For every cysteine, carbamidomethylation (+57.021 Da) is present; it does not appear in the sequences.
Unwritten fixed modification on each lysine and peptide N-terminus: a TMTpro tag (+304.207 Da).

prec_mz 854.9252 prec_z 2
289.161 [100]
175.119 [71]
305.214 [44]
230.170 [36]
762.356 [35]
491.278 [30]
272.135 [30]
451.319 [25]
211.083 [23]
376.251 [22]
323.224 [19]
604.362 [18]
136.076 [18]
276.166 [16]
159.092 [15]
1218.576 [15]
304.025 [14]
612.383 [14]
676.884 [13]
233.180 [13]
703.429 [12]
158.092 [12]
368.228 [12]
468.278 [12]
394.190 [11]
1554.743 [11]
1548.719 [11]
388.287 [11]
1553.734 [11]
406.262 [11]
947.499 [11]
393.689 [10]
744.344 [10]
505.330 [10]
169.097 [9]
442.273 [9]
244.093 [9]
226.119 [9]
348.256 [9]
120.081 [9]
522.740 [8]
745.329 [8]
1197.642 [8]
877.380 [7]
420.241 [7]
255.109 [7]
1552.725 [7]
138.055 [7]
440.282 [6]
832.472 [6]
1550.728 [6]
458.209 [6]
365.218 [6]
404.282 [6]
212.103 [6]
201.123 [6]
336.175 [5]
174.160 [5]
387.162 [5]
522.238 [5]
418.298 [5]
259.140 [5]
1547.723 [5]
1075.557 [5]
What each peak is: y1-17 158.092, y1 175.119, int(N(deam)Q) 244.093, y2-17 272.135, y2 289.161, tag ion 305.214, a1 348.256, b1 376.251, y3-17 387.162, b2 491.278, b3 604.362, b4 703.429, y6-18 744.344, y6-17 745.329, y6 762.356, b5 832.472, y7 877.380, b6 947.499, b7 1075.557, y10 1218.576
ID: ADIVEN(deam)QVMDNR 0.99
PTMs: deamidation on N6; Elemental formula: C64[13C]7H118N18[15N]2O26S; Calculated monoisotopic mass: 1707.8422 Da; Share of listed intensity explained: 50%; Measured neutral mass: 1707.836 Da

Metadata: Sample source (organism): Rattus norvegicus. Recorded for this sample: strain: Wistar (RjHan:WI), male; material: liver; fraction: 2. The digesting enzyme was trypsin. Run on Q Exactive HF, fragmented with HCD.